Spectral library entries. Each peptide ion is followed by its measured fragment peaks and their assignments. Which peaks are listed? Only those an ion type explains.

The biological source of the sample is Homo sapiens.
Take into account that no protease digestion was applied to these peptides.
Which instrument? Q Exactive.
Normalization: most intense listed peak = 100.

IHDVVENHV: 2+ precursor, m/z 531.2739
223.1560 17 a2
237.1347 12 y2-H2O
251.1504 34 b2
255.1453 24 y2
369.1920 16 y3
597.3005 13 y5
696.3647 22 y6
794.3679 20 y7-NH3
807.4061 20 b7
811.3960 54 y7
948.4569 100 y8
Reliability: 99%

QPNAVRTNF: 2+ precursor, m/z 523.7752
120.0788 40 imm. F
166.0863 18 y1
208.1085 25 b2-H2O
209.0907 12 b2-NH3
323.1339 64 b3-NH3
394.1741 20 b4-NH3
432.7220 18 b8-NH3²⁺
441.2355 29 b8²⁺
537.2778 51 y4
636.3497 66 y5
707.3802 28 y6
821.4290 100 y7
864.4363 26 b8-NH3
Reliability: 99%

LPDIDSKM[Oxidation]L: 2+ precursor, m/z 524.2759
132.1024 12 y1
183.1494 20 a2
211.1448 20 b2
215.1396 9 y2-CH4SO
279.1375 12 y2
308.1608 8 b3-H2O
326.1697 15 b3
441.1994 9 PDID internal
494.2623 16 y4
609.2900 25 y5
656.3250 25 PDIDSK internal
722.3788 18 y6
769.4072 11 b7
773.4052 14 y7-CH4SO
837.4036 40 y7
870.4600 42 y8-CH4SO
934.4645 100 y8
Reliability: 99%

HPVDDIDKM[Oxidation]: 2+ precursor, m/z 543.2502
166.0532 50 y1
169.1334 23 PV-CO internal
197.1278 9 PV internal
230.1505 6 y2-CH4SO
235.1189 67 b2
244.1294 16 DK internal
294.1476 33 y2
312.1567 6 PVD internal
316.1768 27 b3-H2O
330.1289 5 VDD internal
334.1880 4 b3
345.1783 3 y3-CH4SO
409.1735 19 y3
427.1814 25 PVDD internal
431.2027 6 b4-H2O
449.2106 3 b4
458.2618 4 y4-CH4SO
459.1715 7 DDID internal
465.7159 5 y8-H2O²⁺
522.2603 17 y4
540.2635 11 PVDDI internal
546.2313 29 b5-H2O
564.2411 17 b5
573.2909 4 y5-CH4SO
637.2911 14 y5
649.3312 10 a6
655.2910 30 PVDDID internal
659.3161 20 b6-H2O
677.3239 22 b6
688.3167 10 y6-CH4SO
734.3037 4 y6-H2O
752.3135 41 y6
774.3417 78 b7-H2O
787.3845 9 y7-CH4SO
792.3538 40 b7
851.3828 28 y7
884.4333 76 y8-CH4SO
902.4354 43 b8-H2O
920.4450 12 b8
930.4248 8 y8-H2O
948.4349 100 y8
1085.4905 48 parent
Reliability: 99%

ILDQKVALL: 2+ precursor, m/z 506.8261
132.1020 19 y1
199.1804 100 a2
227.1752 30 b2
245.1864 12 y2
357.1771 6 LDQ internal
372.1885 10 DQK internal
412.2925 18 KVAL internal
471.2565 40 DQKV internal
485.2720 6 LDQK internal
543.3864 18 y5
671.4445 20 y6
679.4167 7 b6-H2O
697.4242 11 b6
740.4673 6 a7
750.4524 5 b7-H2O
768.4602 71 b7
786.4689 60 y7
881.5442 13 b8
899.5579 20 y8
Reliability: 98%

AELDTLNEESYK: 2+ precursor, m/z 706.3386
129.1021 22 y1-H2O
136.0755 12 imm. Y
173.0924 41 a2
201.0871 62 b2
215.1396 9 TL internal
229.1175 15 LD internal
397.2089 17 y3
655.2963 20 y5
769.3440 60 y6
882.4326 44 y7
983.4651 54 y8
1080.4822 27 y9-H2O
1098.4907 100 y9
1211.5656 38 y10
Reliability: 99%